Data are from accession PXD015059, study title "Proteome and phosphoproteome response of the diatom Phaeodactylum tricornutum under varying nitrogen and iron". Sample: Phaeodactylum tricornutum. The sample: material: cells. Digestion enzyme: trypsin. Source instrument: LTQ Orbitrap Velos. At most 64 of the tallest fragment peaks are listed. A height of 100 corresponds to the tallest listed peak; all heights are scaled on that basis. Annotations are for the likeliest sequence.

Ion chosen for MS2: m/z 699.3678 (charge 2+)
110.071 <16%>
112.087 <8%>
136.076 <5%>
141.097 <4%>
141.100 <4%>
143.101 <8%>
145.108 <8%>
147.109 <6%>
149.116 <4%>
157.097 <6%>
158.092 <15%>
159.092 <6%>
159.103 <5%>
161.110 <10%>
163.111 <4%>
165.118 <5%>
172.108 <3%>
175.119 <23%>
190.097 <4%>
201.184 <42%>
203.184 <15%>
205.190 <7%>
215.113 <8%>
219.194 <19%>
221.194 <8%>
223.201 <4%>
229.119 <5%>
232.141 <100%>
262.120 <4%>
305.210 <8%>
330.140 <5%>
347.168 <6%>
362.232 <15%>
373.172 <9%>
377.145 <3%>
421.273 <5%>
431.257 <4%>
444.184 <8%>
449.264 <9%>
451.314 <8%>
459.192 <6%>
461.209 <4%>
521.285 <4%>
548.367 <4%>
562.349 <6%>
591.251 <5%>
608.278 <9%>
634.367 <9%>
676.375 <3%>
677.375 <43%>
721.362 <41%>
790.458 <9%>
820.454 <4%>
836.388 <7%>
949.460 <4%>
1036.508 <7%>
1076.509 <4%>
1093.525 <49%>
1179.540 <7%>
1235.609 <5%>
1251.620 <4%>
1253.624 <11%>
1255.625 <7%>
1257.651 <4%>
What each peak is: y1 at 175.119, y2 at 232.141, y3 at 347.168, y4 at 461.209, y5 at 608.278, y6 at 721.362, y7 at 836.388, y8 at 949.460, y9 at 1036.508, b1 at 362.232, b2 at 449.264, b3 at 562.349, b4 at 677.375, b5 at 790.458, y1-NH3 at 158.092, y2-NH3 at 215.113, y3-NH3 at 330.140, y4-NH3 at 444.184, y5-NH3 at 591.251, b2-H2O at 431.257, a2 at 421.273, int. LD at 229.119, int. FN at 262.120, int. FND at 377.145, immonium R-NH3 at 112.087, cleaved tag at 305.210
Assignment: [+304.2054]-GSLDIFNDGR [99%]
Molecular formula: C53[13C]7H96N17[15N]O20
Calculated mass: 1396.7253 Da
Mass error: -3.1 ppm
Explained intensity: 52%
Bond coverage: 9 of 9
Source protein: DOMON domain-containing protein (PTTT1_LOCUS41772, A0A8J9STU0)
Precursor neutral mass: 1396.721 Da